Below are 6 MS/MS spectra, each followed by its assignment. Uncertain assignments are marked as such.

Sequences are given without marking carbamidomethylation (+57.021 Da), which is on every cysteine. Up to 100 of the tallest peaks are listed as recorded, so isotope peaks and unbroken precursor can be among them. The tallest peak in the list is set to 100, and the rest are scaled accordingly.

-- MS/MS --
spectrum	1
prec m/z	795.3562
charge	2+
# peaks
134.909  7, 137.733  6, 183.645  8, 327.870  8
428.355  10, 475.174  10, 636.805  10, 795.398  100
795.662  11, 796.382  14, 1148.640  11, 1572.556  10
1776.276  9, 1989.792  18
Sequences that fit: unknown

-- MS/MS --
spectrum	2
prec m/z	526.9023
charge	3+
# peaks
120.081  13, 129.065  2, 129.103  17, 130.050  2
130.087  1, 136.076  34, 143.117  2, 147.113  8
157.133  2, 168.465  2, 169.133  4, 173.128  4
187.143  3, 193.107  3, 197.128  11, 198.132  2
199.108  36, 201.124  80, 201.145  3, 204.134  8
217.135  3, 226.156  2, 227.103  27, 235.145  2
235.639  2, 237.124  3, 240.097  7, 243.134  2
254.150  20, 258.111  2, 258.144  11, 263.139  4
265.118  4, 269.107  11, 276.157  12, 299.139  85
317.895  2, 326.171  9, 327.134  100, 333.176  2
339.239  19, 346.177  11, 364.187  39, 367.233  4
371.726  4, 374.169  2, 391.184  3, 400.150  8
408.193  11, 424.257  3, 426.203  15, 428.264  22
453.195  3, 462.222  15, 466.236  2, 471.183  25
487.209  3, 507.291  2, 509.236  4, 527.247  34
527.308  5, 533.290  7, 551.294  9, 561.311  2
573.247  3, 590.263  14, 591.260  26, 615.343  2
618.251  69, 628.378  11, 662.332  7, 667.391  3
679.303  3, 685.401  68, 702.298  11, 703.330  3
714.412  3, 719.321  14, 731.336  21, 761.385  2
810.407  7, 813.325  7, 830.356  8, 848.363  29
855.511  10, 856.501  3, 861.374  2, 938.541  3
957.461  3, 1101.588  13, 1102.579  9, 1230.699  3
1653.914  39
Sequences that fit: not identified

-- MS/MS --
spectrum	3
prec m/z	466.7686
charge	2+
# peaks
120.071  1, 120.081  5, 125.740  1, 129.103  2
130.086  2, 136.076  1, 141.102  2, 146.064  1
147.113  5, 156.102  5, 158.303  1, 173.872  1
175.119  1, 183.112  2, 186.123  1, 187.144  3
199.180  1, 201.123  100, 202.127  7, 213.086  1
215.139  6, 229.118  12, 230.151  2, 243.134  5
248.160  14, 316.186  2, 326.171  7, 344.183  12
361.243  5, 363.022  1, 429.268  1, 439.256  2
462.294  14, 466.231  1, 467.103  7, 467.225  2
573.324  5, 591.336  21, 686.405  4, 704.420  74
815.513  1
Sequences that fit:
1) DILETITK 98%
Fragment ions:
147.113 y(1)
248.160 y(2)
361.243 y(3)
462.294 y(4)
591.336 y(5)
704.420 y(6)
229.118 b(2)
129.103 y(1)-H2O
130.086 y(1)-NH3
230.151 y(2)-H2O
573.324 y(5)-H2O
686.405 y(6)-H2O
201.123 a(2)
187.144 int. TI-CO
215.139 int. TI
243.134 int. LE
316.186 int. TIT
326.171 int. LET-H2O
344.183 int. LET
202.127 a(2) M+1

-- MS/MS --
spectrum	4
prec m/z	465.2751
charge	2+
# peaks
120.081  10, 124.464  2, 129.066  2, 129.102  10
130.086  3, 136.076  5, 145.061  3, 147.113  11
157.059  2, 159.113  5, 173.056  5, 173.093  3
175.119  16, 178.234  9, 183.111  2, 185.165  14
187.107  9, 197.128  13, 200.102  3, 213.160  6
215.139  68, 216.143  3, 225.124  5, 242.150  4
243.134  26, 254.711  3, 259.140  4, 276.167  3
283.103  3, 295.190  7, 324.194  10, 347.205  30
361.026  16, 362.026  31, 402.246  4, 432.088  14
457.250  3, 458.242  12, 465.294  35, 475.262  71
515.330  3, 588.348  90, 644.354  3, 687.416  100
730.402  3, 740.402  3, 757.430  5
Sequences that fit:
1) EIVLQATR 98%
Fragment ions:
175.119 y(1)
276.167 y(2)
347.205 y(3)
475.262 y(4)
588.348 y(5)
687.416 y(6)
243.134 b(2)
259.140 y(2)-NH3
457.250 y(4)-H2O
225.124 b(2)-H2O
324.194 b(3)-H2O
215.139 a(2)
173.093 int. AT
185.165 int. IV-CO
200.102 int. QA
213.160 int. IV
242.150 int. LQ
216.143 a(2) M+1

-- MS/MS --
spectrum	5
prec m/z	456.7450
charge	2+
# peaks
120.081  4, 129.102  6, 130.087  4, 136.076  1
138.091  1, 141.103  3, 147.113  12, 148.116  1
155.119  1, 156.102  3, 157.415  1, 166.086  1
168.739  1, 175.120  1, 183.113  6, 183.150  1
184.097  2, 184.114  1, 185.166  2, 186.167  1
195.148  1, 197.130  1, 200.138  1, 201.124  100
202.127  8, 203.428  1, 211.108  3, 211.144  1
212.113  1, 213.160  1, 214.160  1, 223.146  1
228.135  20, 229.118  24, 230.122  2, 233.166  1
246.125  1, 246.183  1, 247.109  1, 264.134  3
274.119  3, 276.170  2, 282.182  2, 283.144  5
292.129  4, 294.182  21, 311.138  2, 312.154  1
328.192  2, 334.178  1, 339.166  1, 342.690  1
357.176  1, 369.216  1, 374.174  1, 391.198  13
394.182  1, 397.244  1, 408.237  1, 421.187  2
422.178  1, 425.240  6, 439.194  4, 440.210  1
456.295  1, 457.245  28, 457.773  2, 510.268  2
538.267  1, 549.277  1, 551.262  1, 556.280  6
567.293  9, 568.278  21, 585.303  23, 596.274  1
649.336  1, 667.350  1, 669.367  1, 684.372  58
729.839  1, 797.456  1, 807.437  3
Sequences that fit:
1) DLVQYFK 60%
Fragment ions:
147.113 y(1)
294.182 y(2)
585.303 y(4)
684.372 y(5)
342.690 y(5)(2+)
797.456 y(6)
229.118 b(2)
129.102 y(1)-H2O
130.087 y(1)-NH3
276.170 y(2)-H2O
567.293 y(4)-H2O
568.278 y(4)-NH3
667.350 y(5)-NH3
334.178 y(5)-NH3(2+)
211.108 b(2)-H2O
201.124 a(2)
185.166 int. LV-CO
200.138 int. VQ-CO
213.160 int. LV
228.135 int. VQ
264.134 int. QY-CO
283.144 int. YF-CO
292.129 int. QY
311.138 int. YF
391.198 int. VQY
538.267 int. VQYF
120.081 imm(F)
136.076 imm(Y)
148.116 y(1) M+1
186.167 int. LV-CO M+1
202.127 a(2) M+1
212.113 b(2)-H2O M+1
230.122 b(2) M+1

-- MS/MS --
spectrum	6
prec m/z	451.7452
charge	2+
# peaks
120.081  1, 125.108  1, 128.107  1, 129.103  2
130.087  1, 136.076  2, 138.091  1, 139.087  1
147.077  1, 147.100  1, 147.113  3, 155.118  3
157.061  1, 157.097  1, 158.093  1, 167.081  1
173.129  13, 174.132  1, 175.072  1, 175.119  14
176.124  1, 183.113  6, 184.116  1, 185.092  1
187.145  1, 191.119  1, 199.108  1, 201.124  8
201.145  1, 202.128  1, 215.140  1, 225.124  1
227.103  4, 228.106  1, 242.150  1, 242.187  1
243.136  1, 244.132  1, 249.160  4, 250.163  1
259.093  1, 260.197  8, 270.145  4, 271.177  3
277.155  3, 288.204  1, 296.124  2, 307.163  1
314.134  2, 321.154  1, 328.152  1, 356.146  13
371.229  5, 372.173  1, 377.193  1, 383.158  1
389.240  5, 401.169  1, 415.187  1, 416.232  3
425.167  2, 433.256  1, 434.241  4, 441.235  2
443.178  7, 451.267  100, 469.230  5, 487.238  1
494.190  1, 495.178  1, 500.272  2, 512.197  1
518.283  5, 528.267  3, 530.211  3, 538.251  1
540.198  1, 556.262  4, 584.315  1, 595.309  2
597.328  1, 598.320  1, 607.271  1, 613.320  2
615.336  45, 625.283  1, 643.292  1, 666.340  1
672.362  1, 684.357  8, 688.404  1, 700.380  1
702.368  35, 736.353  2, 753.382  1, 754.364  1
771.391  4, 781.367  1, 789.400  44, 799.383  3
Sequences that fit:
1) LSSPEELK 98%
Fragment ions:
147.113 y(1)
260.197 y(2)
389.240 y(3)
518.283 y(4)
615.336 y(5)
702.368 y(6)
789.400 y(7)
201.124 b(2)
643.292 b(6)
129.103 y(1)-H2O
130.087 y(1)-NH3
242.187 y(2)-H2O
371.229 y(3)-H2O
500.272 y(4)-H2O
597.328 y(5)-H2O
684.357 y(6)-H2O
771.391 y(7)-H2O
183.113 b(2)-H2O
270.145 b(3)-H2O
625.283 b(6)-H2O
173.129 a(2)
147.077 int. SS-CO
157.061 int. SS-H2O
157.097 int. SP-CO
167.081 int. SP-H2O
175.072 int. SS
185.092 int. SP
199.108 int. PE-CO
215.140 int. EL-CO
225.124 int. EL-H2O
227.103 int. PE
243.136 int. EL
259.093 int. EE
296.124 int. SPE-H2O
314.134 int. SPE
356.146 int. PEE
401.169 int. SSPE
443.178 int. SPEE
469.230 int. PEEL
174.132 a(2) M+1
184.116 b(2)-H2O M+1
202.128 b(2) M+1
228.106 int. PE M+1

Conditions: The study covers Spodoptera frugiperda and Trichoplusia ni. Digestion: trypsin. Peaks come from MaxQuant's processed lists, in which most multiply charged fragments are given as 1+.